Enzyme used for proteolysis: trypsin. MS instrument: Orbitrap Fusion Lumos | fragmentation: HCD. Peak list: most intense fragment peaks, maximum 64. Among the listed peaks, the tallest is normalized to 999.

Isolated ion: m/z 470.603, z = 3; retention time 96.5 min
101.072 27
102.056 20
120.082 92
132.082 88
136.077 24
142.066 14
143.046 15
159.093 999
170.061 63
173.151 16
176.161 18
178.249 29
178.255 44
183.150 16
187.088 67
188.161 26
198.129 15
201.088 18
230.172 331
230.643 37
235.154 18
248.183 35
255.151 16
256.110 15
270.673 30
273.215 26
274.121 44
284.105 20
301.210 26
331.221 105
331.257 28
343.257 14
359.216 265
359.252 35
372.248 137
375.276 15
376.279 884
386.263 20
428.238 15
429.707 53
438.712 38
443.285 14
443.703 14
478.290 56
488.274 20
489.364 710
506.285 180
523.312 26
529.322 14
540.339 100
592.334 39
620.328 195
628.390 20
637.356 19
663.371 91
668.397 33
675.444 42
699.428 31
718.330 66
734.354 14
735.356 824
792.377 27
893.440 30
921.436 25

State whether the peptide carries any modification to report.
Yes. The peptide carries the following: a TMT 6/10/11-plex tag on the N-terminus and a TMT 6/10/11-plex tag on K7.

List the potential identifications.
(+229.16)-EFNDWLK(+229.16)
How sure: 0.99
Next best: n/a

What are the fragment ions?
376.279: y(1) | 489.364: y(2) | 675.444: y(3) | 359.216: b(1) | 506.285: b(2) | 620.328: b(3) | 735.356: b(4) | 921.436: b(5) | 359.252: y(1)-NH3 | 488.274: b(2)-H2O | 718.330: b(4)-NH3 | 331.221: a(1) | 478.290: a(2) | 592.334: a(3) | 893.440: a(5) | 102.056: immonium E | 120.082: immonium F | 159.093: immonium W | 230.172: cleaved tag

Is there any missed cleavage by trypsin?
There are none.

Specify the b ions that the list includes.
b1, b2, b3, b4 and b5.